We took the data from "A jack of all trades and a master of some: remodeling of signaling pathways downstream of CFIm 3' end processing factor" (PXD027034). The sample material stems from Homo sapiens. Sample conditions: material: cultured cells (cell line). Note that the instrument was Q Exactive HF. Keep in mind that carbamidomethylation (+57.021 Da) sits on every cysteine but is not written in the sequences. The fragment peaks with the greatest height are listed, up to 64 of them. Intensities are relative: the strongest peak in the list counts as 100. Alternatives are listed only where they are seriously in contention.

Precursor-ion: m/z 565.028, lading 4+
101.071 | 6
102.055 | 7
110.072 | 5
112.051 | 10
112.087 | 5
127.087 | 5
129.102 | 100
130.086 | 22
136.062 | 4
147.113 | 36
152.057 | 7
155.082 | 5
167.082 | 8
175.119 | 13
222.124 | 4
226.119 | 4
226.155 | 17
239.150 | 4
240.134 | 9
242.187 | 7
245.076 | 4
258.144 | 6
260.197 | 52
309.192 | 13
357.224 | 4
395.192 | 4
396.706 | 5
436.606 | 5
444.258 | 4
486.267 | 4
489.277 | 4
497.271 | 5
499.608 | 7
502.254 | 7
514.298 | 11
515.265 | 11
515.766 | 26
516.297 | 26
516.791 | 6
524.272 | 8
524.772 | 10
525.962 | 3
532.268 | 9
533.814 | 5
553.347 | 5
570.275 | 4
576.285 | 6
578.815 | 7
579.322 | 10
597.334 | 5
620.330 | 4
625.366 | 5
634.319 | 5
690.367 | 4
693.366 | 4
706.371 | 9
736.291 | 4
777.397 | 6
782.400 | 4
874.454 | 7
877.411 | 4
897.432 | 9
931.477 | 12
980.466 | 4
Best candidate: no peptide assigned